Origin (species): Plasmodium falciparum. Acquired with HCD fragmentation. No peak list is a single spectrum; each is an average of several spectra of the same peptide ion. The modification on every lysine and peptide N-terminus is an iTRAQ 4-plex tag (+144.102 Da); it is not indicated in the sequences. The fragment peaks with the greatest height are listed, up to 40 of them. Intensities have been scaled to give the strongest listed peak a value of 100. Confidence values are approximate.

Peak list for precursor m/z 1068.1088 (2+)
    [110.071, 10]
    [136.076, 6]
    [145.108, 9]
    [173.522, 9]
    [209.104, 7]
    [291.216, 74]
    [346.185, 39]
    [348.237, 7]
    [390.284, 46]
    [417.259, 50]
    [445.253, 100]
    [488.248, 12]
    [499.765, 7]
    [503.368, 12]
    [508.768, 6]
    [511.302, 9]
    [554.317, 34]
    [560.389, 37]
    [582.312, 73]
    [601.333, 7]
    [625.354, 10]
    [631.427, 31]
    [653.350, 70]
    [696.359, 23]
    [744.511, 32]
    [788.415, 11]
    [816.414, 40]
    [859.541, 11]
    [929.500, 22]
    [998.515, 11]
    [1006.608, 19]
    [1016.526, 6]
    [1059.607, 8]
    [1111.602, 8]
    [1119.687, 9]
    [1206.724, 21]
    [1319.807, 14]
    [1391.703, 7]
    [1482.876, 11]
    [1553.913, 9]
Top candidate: SNVHAYLSIFDIAGLVK
P(correct): 0.99
Mods: only the fixed ones | Chemical formula: C94[13C]6H159N23[15N]2O26
Labelled peaks: 291.216 (y1); 390.284 (y2); 503.368 (y3); 560.389 (y4); 631.427 (y5); 744.511 (y6); 859.541 (y7); 1006.608 (y8); 1119.687 (y9); 1206.724 (y10); 1319.807 (y11); 1482.876 (y12); 1553.913 (y13); 346.185 (b2); 445.253 (b3); 582.312 (b4); 653.350 (b5); 816.414 (b6); 929.500 (b7); 1016.526 (b8); 508.768 (b8^2); 1391.703 (b11); 696.359 (b11^2); 788.415 (b13^2); 998.515 (b8-H2O); 499.765 (b8-H2O^2); 1111.602 (b9-H2O); 417.259 (a3); 554.317 (a4); 625.354 (a5); 1059.607 (prec-NH3^2); 209.104 (internal HA); 110.071 (H immonium); 136.076 (Y immonium); 145.108 (cleaved tag)